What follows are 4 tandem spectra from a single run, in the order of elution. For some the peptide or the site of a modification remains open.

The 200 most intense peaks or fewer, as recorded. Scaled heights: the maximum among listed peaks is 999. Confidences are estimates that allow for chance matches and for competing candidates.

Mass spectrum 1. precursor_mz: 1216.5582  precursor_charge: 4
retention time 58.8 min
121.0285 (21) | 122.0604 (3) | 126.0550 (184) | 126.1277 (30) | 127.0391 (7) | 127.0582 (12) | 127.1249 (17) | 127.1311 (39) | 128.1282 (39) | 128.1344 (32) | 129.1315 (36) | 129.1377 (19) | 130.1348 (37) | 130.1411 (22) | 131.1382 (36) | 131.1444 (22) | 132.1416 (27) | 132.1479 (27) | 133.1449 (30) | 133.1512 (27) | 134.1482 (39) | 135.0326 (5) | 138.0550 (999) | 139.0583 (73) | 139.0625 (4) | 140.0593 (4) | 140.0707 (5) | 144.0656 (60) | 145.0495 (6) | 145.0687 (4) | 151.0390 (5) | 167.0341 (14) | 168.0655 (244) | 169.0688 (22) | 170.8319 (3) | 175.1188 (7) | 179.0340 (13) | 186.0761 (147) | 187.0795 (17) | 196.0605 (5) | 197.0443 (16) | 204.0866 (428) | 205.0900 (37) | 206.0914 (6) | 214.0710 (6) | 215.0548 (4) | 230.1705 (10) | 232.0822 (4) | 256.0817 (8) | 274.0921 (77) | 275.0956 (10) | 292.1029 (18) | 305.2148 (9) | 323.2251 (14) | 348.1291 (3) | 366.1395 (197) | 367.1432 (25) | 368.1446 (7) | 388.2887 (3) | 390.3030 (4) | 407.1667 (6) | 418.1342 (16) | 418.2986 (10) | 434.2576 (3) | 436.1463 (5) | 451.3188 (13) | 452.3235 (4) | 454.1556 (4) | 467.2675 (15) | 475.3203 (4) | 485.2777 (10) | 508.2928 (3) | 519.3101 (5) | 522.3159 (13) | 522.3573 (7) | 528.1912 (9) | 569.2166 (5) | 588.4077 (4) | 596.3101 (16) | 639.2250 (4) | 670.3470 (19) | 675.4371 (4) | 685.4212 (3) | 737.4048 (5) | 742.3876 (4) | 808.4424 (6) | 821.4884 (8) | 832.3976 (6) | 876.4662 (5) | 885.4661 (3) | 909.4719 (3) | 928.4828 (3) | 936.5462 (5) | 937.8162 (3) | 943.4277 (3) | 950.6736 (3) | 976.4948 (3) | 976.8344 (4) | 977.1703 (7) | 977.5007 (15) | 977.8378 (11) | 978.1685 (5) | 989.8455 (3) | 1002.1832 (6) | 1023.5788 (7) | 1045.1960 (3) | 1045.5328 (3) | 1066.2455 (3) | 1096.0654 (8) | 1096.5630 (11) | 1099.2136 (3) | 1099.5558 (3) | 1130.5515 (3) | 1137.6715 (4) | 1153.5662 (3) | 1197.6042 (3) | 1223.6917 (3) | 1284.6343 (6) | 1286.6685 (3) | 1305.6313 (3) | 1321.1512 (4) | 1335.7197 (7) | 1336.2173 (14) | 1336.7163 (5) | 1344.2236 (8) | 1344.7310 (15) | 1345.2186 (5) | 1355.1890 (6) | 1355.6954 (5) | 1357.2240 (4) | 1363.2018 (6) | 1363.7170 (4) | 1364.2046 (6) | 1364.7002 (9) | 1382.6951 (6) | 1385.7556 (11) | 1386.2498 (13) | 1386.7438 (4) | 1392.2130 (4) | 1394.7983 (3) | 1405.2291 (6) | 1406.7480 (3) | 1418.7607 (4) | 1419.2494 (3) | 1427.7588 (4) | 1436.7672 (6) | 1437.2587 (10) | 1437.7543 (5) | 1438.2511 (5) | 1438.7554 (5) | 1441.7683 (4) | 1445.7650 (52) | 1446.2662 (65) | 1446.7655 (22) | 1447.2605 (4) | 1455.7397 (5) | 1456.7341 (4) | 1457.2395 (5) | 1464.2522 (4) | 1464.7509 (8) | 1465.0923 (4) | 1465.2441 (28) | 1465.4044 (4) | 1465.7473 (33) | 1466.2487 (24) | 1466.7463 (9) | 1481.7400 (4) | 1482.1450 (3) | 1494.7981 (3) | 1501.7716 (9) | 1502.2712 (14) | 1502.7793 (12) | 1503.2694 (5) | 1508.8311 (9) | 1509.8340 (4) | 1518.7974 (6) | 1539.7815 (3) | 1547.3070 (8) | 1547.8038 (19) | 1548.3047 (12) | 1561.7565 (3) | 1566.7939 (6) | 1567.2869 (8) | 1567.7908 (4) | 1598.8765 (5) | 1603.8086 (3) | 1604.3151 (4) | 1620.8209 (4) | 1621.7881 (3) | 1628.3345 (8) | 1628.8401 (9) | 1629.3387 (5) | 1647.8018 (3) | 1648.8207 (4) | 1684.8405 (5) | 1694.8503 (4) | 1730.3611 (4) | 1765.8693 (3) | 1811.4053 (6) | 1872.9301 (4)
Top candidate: no reliable match
Precursor neutral mass: 4862.204 Da

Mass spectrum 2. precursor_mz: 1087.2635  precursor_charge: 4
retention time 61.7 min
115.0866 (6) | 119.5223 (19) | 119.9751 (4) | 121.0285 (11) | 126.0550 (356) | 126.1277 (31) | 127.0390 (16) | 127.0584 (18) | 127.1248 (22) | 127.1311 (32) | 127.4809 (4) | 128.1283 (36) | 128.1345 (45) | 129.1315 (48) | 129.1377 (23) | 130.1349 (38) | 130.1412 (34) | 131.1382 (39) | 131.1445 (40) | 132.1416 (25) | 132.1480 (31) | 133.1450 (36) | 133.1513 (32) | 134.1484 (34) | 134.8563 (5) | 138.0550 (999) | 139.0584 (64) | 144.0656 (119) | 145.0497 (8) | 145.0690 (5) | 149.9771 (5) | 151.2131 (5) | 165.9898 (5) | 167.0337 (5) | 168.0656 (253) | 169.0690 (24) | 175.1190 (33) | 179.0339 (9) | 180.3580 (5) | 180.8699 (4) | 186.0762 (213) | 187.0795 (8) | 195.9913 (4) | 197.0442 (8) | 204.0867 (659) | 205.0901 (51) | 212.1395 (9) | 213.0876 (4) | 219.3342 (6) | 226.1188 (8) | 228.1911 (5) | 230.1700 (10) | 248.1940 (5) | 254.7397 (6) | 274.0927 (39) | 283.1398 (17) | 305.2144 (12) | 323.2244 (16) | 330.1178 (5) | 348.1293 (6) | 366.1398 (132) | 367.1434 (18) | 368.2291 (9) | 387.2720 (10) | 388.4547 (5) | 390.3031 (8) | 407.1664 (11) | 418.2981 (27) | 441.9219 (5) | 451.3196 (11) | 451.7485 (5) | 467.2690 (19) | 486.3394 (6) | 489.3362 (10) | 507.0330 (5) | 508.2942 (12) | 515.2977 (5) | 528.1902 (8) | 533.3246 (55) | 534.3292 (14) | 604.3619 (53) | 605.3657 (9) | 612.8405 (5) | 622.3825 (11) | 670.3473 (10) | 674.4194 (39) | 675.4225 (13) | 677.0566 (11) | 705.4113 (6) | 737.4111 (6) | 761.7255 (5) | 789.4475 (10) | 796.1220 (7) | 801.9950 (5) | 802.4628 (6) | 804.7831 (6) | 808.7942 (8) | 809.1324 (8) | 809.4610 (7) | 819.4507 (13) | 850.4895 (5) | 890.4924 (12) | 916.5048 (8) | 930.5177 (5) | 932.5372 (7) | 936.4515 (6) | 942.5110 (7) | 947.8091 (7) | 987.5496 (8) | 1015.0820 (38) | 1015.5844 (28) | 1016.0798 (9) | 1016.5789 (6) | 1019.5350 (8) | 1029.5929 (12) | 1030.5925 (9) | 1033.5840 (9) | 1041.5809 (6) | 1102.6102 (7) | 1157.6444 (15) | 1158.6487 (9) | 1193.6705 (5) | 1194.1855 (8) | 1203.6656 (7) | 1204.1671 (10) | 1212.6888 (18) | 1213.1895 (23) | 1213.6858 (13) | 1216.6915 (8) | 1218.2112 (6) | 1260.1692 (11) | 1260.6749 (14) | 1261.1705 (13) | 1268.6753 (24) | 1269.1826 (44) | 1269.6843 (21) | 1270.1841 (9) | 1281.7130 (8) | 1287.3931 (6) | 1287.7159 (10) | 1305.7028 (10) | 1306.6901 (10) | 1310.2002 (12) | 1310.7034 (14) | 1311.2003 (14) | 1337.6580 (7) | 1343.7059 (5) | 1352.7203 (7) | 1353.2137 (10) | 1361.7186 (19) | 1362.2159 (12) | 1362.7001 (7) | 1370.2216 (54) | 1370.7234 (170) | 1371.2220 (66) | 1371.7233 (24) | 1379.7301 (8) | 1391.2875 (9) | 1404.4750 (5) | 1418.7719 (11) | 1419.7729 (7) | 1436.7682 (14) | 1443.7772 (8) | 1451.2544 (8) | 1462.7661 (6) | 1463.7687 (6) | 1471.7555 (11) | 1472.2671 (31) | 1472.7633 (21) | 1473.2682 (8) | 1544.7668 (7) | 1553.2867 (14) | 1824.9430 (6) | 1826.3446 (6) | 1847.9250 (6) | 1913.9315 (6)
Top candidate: (+304.21)-LDAPTNLQFVNETDSTVLVR plus an N-glycan near 1810 Da; its composition is open (0.90)
Precursor neutral mass: 4345.025 Da
Ion assignments: y1 at 175.12 | y3 at 387.27 | y6 at 674.42 | y8 at 890.49 | b1 at 418.30 | b2 at 533.32 | b3 at 604.36 | b7 at 1029.59 | b8 at 1157.64 | ox HexNAc fragment at 138.06 | ox HexNAc fragment at 144.07 | ox HexNAc-2H2O at 168.07 | ox HexNAc-H2O at 186.08 | ox HexNAc at 204.09 | ox HexHexNAc at 366.14 | Y0++ at 1268.68 | Y1++ at 1370.22 | Y2++ at 1471.76 | intact tag at 305.21 | reporter ion at 126.13 | reporter ion at 127.12 | reporter ion at 127.13 | reporter ion at 128.13 | reporter ion at 128.13 | reporter ion at 129.13 | reporter ion at 129.14 | reporter ion at 130.13 | reporter ion at 130.14 | reporter ion at 131.14 | reporter ion at 131.14 | reporter ion at 132.14 | reporter ion at 132.15 | reporter ion at 133.15 | reporter ion at 133.15 | reporter ion at 134.15 | ox HexNAc fragment isotope at 139.06 | ox HexNAc fragment isotope at 145.07 | ox HexNAc-2H2O isotope at 169.07 | ox HexNAc-H2O isotope at 187.08 | ox HexNAc isotope at 205.09 | ox HexHexNAc isotope at 367.14 | b2 isotope at 534.33 | b3 isotope at 605.37 | y6 isotope at 675.42 | b7 isotope at 1030.59 | b8 isotope at 1158.65 | Y0++ isotope at 1269.18 | Y0++ 2nd isotope at 1269.68 | Y0++ 3rd isotope at 1270.18 | Y1++ isotope at 1370.72 | Y1++ 2nd isotope at 1371.22 | Y1++ 3rd isotope at 1371.72 | Y2++ isotope at 1472.27 | Y2++ 2nd isotope at 1472.76 | Y2++ 3rd isotope at 1473.27

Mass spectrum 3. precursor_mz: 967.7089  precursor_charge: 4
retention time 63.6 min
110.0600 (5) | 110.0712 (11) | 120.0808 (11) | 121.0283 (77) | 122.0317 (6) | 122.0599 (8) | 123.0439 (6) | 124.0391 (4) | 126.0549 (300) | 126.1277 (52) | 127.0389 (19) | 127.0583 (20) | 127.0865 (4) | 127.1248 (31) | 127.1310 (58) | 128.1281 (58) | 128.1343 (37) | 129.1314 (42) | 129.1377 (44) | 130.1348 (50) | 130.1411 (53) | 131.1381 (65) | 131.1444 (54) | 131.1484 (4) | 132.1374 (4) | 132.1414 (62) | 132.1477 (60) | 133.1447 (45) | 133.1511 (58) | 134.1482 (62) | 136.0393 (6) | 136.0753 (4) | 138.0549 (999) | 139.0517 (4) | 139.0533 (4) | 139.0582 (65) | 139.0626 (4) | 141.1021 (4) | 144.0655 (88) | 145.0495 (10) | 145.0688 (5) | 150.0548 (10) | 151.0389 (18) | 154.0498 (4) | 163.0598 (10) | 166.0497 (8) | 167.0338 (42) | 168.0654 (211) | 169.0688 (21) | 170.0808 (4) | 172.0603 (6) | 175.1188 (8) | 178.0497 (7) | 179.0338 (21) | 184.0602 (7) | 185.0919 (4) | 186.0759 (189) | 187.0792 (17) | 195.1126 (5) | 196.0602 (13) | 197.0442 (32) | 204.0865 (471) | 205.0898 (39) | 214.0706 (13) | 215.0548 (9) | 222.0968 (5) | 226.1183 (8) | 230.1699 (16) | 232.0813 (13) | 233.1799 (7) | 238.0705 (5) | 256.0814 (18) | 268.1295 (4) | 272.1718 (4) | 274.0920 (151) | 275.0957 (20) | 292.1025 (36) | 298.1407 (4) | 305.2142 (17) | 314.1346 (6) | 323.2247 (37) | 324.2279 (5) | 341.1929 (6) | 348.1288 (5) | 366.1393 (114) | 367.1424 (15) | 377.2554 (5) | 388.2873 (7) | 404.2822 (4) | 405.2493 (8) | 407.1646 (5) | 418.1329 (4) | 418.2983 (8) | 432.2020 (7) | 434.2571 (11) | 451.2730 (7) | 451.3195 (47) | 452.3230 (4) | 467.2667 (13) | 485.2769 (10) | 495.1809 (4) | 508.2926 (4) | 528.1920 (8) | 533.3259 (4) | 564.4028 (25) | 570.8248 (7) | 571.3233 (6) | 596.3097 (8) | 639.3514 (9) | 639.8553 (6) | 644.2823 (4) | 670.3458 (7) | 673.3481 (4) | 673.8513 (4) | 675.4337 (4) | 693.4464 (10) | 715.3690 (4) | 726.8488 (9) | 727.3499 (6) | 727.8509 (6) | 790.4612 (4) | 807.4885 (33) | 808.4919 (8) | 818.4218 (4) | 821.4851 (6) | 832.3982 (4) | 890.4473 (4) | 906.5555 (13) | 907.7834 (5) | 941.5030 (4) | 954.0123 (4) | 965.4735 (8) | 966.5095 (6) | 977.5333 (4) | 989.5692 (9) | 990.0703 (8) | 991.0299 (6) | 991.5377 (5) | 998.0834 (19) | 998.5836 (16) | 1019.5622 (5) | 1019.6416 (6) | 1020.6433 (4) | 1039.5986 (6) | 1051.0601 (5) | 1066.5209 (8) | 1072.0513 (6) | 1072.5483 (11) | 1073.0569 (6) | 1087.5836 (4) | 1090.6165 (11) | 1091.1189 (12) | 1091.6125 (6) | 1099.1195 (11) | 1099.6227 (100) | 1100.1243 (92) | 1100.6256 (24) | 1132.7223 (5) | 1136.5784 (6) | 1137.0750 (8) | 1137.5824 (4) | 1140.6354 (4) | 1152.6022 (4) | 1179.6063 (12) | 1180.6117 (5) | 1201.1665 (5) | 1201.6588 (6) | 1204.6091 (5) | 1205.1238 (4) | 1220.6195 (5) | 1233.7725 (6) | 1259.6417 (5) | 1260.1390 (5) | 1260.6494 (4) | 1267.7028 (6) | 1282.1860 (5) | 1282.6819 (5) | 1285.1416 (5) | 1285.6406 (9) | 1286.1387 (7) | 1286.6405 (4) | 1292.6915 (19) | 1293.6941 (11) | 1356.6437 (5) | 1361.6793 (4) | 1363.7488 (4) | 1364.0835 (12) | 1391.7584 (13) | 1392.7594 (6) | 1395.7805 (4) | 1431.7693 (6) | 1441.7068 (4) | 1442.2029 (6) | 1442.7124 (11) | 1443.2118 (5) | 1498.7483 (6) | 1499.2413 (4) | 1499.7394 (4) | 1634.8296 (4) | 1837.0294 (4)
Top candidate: (+304.21)-EVN(+1872.65)DTLLVNELK(+304.21) (0.90)
PTMs: a TMTpro tag on the N-terminus, an N-glycan of composition HexNAc3Hex6NeuAc1 on N3 and a TMTpro tag on K12; Intensity explained: 71%; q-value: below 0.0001; Precursor neutral mass: 3866.806 Da
Ion assignments: y1 at 451.32 | y2 at 564.40 | y3 at 693.45 | y4 at 807.49 | y5 at 906.56 | b1 at 434.26 | y3-H2O at 675.43 | ox HexNAc fragment at 138.05 | ox HexNAc fragment at 144.07 | ox HexNAc-2H2O at 168.07 | ox HexNAc-H2O at 186.08 | ox HexNAc at 204.09 | ox NeuAc-H2O at 274.09 | ox NeuAc at 292.10 | ox HexHexNAc at 366.14 | Y0++ at 998.08 | Y1++ at 1099.62 | intact tag at 305.21 | reporter ion at 126.13 | reporter ion at 127.12 | reporter ion at 127.13 | reporter ion at 128.13 | reporter ion at 128.13 | reporter ion at 129.13 | reporter ion at 129.14 | reporter ion at 130.13 | reporter ion at 130.14 | reporter ion at 131.14 | reporter ion at 131.14 | reporter ion at 131.15 | reporter ion at 132.14 | reporter ion at 132.14 | reporter ion at 132.15 | reporter ion at 133.14 | reporter ion at 133.15 | reporter ion at 134.15 | ox HexNAc fragment isotope at 139.06 | ox HexNAc fragment isotope at 145.07 | ox HexNAc-2H2O isotope at 169.07 | ox HexNAc-H2O isotope at 187.08 | ox HexNAc isotope at 205.09 | ox NeuAc-H2O isotope at 275.10 | ox HexHexNAc isotope at 367.14 | y1 isotope at 452.32 | y4 isotope at 808.49 | Y0++ isotope at 998.58 | Y1++ isotope at 1100.12 | Y1++ 2nd isotope at 1100.63

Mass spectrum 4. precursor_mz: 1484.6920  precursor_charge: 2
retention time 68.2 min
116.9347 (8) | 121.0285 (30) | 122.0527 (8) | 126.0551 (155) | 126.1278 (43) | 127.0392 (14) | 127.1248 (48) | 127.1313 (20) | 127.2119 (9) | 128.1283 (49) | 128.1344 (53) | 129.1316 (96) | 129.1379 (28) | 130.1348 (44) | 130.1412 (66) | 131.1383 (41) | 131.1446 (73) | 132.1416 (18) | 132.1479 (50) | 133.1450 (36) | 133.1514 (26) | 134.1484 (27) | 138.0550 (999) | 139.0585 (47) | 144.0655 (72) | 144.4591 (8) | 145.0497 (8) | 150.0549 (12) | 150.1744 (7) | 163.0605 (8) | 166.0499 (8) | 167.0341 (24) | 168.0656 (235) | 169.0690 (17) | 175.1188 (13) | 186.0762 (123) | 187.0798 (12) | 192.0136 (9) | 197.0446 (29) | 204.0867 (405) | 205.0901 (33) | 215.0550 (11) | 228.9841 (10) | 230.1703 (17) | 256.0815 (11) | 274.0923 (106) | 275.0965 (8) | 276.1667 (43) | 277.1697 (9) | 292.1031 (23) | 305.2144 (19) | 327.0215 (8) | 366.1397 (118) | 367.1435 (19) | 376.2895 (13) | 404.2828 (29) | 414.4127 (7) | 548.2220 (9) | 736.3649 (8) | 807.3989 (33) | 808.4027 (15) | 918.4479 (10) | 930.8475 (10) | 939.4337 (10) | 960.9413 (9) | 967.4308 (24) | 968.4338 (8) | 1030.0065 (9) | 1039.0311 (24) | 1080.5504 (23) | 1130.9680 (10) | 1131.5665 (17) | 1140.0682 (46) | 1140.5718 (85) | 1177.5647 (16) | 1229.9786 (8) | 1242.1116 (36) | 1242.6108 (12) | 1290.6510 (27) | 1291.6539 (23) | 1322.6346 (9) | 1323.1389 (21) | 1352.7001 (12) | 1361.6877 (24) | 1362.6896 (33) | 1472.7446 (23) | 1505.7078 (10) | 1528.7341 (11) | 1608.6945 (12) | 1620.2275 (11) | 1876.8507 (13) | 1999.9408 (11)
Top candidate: no peptide assigned
Precursor neutral mass: 2967.369 Da

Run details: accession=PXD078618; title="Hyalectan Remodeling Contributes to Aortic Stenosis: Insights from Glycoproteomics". The specimen is from Homo sapiens. Experimental condition: material: aortic valve leaflet; extract: guanidine HCl extract, glycopeptide enriched (HILIC-Z); multiplexed groups: control valve, noncalcified and calcified regions of diseased valve, pooled reference. Cleavage enzyme: trypsin. How were the spectra acquired? On Orbitrap Ascend, using HCD.